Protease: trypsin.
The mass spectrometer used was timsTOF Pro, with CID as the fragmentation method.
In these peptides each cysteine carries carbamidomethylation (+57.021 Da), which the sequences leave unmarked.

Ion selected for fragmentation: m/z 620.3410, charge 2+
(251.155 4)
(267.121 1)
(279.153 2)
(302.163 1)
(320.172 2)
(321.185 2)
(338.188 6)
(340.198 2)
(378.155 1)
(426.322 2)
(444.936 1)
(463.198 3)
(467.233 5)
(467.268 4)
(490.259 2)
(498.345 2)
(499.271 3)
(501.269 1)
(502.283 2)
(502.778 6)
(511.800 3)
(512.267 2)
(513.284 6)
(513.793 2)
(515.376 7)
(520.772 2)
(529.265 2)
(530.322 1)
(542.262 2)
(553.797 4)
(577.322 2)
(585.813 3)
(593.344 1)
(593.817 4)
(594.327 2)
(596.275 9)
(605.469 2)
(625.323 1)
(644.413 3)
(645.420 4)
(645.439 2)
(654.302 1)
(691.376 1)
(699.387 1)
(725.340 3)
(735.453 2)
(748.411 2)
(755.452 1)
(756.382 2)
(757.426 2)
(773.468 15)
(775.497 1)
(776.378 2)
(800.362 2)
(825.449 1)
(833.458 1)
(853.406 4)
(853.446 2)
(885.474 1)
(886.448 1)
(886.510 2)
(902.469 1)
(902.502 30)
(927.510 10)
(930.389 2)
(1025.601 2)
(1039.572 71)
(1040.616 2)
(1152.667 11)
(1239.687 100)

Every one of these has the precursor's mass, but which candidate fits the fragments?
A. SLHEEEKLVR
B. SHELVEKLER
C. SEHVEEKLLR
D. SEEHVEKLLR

Answer: A
Matched b and y ion counts: 8 for A, 1 for B, 0 for C and 0 for D.

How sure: 0.99
Interpreted peaks: y4 at 515.376; y5 at 644.413; y6 at 773.468; y7 at 902.502; y8 at 1039.572; y9 at 1152.667; b3 at 338.188; b4 at 467.233; b5 at 596.275; b7 at 853.406; y4-17 at 498.345; y6-18 at 755.452; y7-17 at 885.474; b3-18 at 320.172; precursor at 1239.687